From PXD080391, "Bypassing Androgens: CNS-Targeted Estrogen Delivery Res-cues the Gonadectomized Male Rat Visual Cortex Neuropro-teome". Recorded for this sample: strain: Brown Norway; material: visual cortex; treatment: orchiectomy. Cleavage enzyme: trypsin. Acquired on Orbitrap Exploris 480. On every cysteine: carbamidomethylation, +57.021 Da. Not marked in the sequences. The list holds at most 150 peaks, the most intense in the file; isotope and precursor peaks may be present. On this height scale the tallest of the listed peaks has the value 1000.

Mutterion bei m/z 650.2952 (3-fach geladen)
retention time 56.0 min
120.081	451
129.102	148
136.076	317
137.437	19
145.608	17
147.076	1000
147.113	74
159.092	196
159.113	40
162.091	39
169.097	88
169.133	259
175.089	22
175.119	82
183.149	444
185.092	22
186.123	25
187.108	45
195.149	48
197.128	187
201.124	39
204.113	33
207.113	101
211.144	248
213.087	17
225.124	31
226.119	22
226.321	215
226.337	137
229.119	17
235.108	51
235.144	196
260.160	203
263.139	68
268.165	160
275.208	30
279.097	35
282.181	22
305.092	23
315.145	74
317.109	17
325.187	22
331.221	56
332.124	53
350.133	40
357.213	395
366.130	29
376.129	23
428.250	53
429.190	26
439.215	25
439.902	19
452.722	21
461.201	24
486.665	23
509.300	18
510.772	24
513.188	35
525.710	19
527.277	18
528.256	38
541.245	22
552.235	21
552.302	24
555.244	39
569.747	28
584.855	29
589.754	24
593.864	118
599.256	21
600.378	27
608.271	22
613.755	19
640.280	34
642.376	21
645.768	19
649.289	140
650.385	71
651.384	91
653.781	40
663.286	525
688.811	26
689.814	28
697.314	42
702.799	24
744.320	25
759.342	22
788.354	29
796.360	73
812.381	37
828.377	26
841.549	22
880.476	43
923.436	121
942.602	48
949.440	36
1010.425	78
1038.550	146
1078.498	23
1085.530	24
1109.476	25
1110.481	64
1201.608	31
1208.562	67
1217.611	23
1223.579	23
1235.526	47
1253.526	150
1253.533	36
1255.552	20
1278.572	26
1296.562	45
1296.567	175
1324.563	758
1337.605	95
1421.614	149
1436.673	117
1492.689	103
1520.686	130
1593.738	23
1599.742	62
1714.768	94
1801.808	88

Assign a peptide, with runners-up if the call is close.
FSDYVEVADAQDYDRR, probability 0.99

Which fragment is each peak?
120.081 [immonium F], 136.076 [immonium Y], 175.119 [y1], 207.113 [a2], 235.108 [b2], 331.221 [y2], 332.124 [b3-18], 350.133 [b3], 555.244 [y9(2+)], 923.436 [y7], 1208.562 [y10], 1337.605 [y11], 1436.673 [y12], 1599.742 [y13], 1714.768 [y14], 1801.808 [y15]

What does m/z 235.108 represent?
The identity of the m/z 235.108 peak is b2: the first 2 residues (FS), charge 1+.

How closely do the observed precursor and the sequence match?
The mass error is +2.0 ppm, as the calculated m/z is 650.2939.

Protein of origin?
Phosphatase and actin regulator 1 (Phactr1, P62024), residues 522 to 537.